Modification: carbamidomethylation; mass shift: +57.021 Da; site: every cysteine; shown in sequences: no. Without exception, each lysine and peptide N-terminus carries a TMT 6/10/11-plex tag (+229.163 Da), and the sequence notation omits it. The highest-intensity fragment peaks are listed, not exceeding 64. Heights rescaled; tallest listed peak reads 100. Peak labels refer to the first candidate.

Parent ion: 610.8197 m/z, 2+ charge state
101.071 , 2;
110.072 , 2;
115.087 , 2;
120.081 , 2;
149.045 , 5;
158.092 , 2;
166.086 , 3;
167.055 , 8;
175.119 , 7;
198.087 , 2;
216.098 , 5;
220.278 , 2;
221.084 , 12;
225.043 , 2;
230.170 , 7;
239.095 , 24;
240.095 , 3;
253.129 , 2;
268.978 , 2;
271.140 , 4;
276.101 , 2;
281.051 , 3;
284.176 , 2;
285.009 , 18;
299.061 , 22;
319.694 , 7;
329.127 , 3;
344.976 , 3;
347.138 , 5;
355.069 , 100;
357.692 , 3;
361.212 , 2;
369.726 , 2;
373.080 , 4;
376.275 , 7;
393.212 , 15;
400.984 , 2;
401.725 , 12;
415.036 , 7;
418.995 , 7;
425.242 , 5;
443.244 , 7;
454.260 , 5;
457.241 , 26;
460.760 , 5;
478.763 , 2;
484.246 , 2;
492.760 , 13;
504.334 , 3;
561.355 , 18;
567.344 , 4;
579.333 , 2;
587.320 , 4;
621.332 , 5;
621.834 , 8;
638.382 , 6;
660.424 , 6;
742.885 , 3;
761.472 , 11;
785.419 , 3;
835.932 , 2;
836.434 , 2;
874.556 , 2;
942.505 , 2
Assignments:
166.086: y(1)+
454.260: b(2)+
567.344: b(3)+
638.382: b(4)+
319.694: b(4)++
785.419: b(5)+
393.212: b(5)++
457.241: b(6)++
492.760: b(7)++
484.246: b(7)-NH3++
101.071: Q immonium
110.072: H immonium
120.081: F immonium
230.170: whole tag
ID: SHLAM[Oxidation]QAAF
Estimated confidence: 0.99
Modified residues: oxidation on M5; Molecular formula: C51[13C]4H86N13[15N]O15S; Precursor mass error: +2.1 ppm; Cleavage: one end was not made by the enzyme

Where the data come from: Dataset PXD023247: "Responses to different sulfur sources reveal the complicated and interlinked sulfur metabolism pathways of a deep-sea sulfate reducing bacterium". The sample analysed here came from Oceanidesulfovibrio marinus. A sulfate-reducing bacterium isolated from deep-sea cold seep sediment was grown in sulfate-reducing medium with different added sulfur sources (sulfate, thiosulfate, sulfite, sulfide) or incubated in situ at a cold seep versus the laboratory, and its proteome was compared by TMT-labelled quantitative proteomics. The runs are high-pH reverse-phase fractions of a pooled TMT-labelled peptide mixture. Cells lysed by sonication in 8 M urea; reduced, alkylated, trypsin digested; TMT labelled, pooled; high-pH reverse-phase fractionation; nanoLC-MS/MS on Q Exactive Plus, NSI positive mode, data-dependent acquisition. The sample: run type: fraction series; strain: CS1; material: cells. The digest was prepared with trypsin. MS instrument: Q Exactive Plus | fragmentation: HCD.